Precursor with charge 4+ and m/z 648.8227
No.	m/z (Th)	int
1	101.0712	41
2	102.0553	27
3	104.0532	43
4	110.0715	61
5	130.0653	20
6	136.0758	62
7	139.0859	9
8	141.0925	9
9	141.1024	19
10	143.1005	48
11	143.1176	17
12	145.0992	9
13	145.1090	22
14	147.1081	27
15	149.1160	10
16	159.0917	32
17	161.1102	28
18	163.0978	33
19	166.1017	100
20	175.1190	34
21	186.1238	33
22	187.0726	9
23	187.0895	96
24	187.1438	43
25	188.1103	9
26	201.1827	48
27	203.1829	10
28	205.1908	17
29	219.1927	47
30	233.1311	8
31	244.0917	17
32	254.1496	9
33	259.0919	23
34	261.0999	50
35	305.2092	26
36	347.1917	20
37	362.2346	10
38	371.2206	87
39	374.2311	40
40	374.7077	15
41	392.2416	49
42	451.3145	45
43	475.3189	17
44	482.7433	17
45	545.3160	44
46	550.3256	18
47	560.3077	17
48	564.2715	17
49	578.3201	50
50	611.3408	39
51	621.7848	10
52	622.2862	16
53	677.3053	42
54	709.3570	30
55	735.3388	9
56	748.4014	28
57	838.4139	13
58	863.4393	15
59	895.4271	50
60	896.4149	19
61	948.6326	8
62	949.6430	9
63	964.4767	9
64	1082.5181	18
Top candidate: (+304.21)-SWMEGLTLQDYSEHC(+57.02)K(+304.21) [0.99]
PTMs: an iTRAQ 8-plex tag on the N-terminus, carbamidomethylation on C15 and an iTRAQ 8-plex tag on K16
Formula: C99[13C]14H174N28[15N]2O35S2
Theoretical neutral mass: 2591.2610 Da
Matched intensity: 39%
Bonds covered: 10 of 15
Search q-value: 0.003
Observed mass: 2591.262 Da
Stretches of unproven order: E4-G5, L6-Q9, S12-E13
Fragment assignments:
101.0712,Imm-Q
102.0553,Imm-E
104.0532,Imm-M
110.0715,Imm-H
136.0758,Imm-Y
159.0917,Imm-W
305.2092,whole tag
374.7077,y3++
392.2416,b1
451.3145,y1
482.7433,y5++
550.3256,a2
560.3077,b2-H2O
564.2715,y6++
578.3201,b2
611.3408,y2
621.7848,y7++
677.3053,y8-NH3++
709.3570,b3
748.4014,y3
895.4271,b5
964.4767,y5

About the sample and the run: Cleavage enzyme: trypsin. Data were collected on Q Exactive.